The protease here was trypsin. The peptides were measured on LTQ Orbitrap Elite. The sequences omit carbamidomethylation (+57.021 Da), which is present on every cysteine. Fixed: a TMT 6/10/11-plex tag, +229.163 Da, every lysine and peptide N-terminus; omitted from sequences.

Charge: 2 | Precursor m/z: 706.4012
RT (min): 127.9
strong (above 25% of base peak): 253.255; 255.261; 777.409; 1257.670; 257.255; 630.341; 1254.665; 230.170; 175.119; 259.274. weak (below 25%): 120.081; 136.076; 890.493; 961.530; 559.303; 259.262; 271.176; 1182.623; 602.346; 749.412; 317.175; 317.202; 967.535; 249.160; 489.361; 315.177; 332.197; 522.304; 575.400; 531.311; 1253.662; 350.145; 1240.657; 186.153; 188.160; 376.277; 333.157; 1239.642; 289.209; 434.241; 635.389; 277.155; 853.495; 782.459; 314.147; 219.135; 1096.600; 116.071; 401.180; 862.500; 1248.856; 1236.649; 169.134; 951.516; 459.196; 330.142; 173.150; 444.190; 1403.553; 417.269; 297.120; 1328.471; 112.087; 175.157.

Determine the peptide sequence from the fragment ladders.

The uncharged mass of the precursor at m/z 706.4012 (2+) is 1410.788 Da.

y ions in order from the C-terminus, measured from water plus a proton (19.018):
y1 175.119: +156.101 = R
y ion 522.304: +347.185 = an unassigned stretch
y ion 635.389: +113.085 = L/I
y ion 782.459: +147.070 = F
y ion 853.495: +71.036 = A
y ion 967.535: +114.040 = N
Remaining mass between the last y ion and MH+: 444.26 = tentatively N + T, or Q + S, after taking off the terminal +229.16, order unknown

b ladder (N-terminus first), start = proton (1.007):
b1 317.202: +316.195 = S with the terminal +229.16
b3 559.303: +242.101 = tentatively N + Q, order unknown
b4 630.341: +71.038 = A
b5 777.409: +147.068 = F
b6 890.493: +113.084 = L/I
b7 961.530: +71.037 = A
End of the b ladder to MH+ - H2O: 432.25 = an unassigned stretch

From b 317.202, y 967.535 and the neutral mass: 128.07 = Q
From b 961.530, y 175.119 and the neutral mass: 276.15 = tentatively L/I + Y, order unknown

Combined: SQNAFLA<276.15>R. These steps give only the mass of each gap. Any L could be I.

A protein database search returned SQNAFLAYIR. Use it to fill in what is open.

YI weighs 276.147, for the gap of 276.15.
Calculated mass 1410.782 Da; observed 1410.788 Da.

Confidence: 99%
Peak assignments:
b5 777.41
b4 630.34
intact tag 230.17
y1 175.12
imm. F 120.08
imm. Y 136.08
b6 890.49
b7 961.53
b3 559.30
y2-NH3 271.18
a4 602.35
a5 749.41
b1 317.20
y8 967.54
AFL internal 332.20
y4 522.30
a3 531.31
NAF internal 333.16
a1 289.21
y3-NH3 434.24
y5 635.39
y7 853.50
y6 782.46
QNA internal 314.15
a6 862.50
a2 417.27
imm. R-NH3 112.09